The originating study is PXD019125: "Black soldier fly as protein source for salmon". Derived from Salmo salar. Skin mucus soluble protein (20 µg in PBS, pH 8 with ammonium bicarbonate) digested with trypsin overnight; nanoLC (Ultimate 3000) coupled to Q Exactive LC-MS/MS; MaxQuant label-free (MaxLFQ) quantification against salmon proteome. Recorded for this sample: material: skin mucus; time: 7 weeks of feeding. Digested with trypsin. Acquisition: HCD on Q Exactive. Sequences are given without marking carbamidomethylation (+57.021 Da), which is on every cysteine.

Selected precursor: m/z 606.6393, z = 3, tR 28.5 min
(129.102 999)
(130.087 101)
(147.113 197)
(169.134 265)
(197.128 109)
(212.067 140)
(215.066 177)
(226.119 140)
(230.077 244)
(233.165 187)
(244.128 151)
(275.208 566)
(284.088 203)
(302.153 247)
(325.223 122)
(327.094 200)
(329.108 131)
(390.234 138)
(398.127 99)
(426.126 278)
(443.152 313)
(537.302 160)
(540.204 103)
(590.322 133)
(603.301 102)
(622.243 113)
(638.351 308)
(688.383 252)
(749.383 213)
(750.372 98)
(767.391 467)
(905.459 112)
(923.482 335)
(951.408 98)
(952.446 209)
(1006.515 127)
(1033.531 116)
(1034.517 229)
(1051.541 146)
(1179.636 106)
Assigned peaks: 129.10 = y1-H2O; 275.21 = y2; 767.39 = y6; 923.48 = y8; 443.15 = b4; 638.35 = y5; 426.13 = b4-NH3; 169.13 = internal PV-CO; 688.38 = y12²⁺; 230.08 = internal DN; 1034.52 = y9-NH3; 749.38 = y6-H2O; 952.45 = b9; 147.11 = y1; 215.07 = b2; 537.30 = y4; 244.13 = internal DK; 1051.54 = y9; 390.23 = y3; 590.32 = y10²⁺; 329.11 = b3; 325.22 = internal PVK; 1033.53 = y9-H2O; 622.24 = b6-NH3; 197.13 = internal PV; 1179.64 = y10; 540.20 = b5; 130.09 = y1-NH3; 750.37 = y6-NH3
Call: (ac)-GDNNPVKQGVETFDKK (confidence 0.99)
Elemental formula: C78H124N22O28
Precursor mass error: +0.3 ppm
Matched intensity: 80%
Bond coverage: 14 of 15
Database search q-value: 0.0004
From protein: Thymosin beta (TYBA, B5X5D9)
Position in protein: 2-17
Observed mass: 1816.896 Da